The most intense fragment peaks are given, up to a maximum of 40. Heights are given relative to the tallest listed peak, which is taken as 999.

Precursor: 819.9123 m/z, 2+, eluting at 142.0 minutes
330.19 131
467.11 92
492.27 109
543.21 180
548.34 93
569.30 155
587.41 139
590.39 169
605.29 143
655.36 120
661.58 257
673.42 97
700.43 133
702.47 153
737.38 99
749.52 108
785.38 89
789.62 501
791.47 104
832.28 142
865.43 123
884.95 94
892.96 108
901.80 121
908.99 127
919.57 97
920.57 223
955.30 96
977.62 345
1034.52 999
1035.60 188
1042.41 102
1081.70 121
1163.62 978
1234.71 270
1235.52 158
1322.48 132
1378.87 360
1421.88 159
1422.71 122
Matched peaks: 1034.52 is y10 | 1163.62 is y11 | 789.62 is y7 | 1378.87 is y14 | 977.62 is y9 | 1234.71 is y12 | 661.58 is y13^2 | 920.57 is y8 | 1035.60 is y10 isotope | 1421.88 is b14 | 1235.52 is y12 isotope | 702.47 is y6 | 605.29 is b6 | 587.41 is b6-18 | 1422.71 is b14 isotope | 919.57 is b10-18
Hits:
  FIGSAEGGMSIEELAK	0.99
Elemental formula: C71H115N17O25S
Precursor mass error: +7.9 ppm
Cleavages seen: 10 of 15
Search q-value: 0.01
Protein: Succinate--CoA ligase [ADP-forming] subunit beta, mitochondrial (CGC20_28430, A0A3S7XB31)
Species: Leishmania donovani
Precursor neutral mass: 1637.810 Da
Order not fixed by the main ion series: F1-I2, I11-L14, A15-K16

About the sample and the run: Derived from Leishmania donovani. Protein digestion was performed with trypsin. Acquisition instrument: LTQ Orbitrap Velos. Expect fragment mass errors of up to 0.5 m/z.